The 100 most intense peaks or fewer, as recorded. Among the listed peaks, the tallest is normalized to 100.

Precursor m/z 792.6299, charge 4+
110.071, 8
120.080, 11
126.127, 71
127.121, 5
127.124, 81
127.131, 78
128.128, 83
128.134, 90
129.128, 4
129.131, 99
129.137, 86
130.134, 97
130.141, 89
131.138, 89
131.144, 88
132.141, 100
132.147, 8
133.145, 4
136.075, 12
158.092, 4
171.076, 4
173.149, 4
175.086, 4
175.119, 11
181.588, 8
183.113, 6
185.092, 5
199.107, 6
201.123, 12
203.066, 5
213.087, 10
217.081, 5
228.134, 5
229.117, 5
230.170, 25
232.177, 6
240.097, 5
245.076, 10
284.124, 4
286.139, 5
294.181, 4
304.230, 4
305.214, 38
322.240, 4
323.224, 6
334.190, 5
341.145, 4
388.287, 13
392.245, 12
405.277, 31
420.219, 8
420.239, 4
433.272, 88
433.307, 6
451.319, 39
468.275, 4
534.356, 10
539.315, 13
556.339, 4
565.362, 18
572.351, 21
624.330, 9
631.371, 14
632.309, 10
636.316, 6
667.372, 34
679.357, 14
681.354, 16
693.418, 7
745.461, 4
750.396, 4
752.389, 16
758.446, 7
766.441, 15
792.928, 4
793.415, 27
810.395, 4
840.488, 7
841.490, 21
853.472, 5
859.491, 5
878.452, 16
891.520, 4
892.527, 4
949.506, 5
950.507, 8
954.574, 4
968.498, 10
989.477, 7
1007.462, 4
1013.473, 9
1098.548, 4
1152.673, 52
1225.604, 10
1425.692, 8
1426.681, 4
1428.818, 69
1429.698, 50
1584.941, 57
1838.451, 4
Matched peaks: 451.319 y(1)+; 392.245 b(1)+; 539.315 b(2)+; 667.372 b(3)+; 766.441 b(4)+; 853.472 b(5)+; 968.498 b(6)+; 1225.604 b(8)+; 433.307 y(1)-H2O+; 534.356 y(2)-CH4SO+; 758.446 y(4)-CH4SO+; 859.491 y(5)-CH4SO+; 632.309 y(8)-NH3++; 110.071 imm(H); 120.080 imm(F); 136.075 imm(Y); 305.214 tag ion; 126.127 reporter; 127.121 reporter; 127.124 reporter; 127.131 reporter; 128.128 reporter; 128.134 reporter; 129.128 reporter; 129.131 reporter; 129.137 reporter; 130.134 reporter; 130.141 reporter; 131.138 reporter; 131.144 reporter; 132.141 reporter; 132.147 reporter; 133.145 reporter
Leading candidate: [TMTpro]-SFQVSDEQYPDATDEDLTSHM[Oxidation]K[TMTpro]
Estimated confidence: high
Mods: a TMTpro tag on the N-terminus, oxidation on M21 and a TMTpro tag on K22
Matched intensity: 61%
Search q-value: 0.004
Source protein: Osteopontin (Spp1, P10923)

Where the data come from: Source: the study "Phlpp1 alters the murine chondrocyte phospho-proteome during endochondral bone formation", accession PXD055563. Organism of origin: Mus musculus. The sample: material: chondrocytes; extract: total protein (unenriched); fraction: 03. The digestion used trypsin. For these measurements the instrument was Orbitrap Fusion Lumos.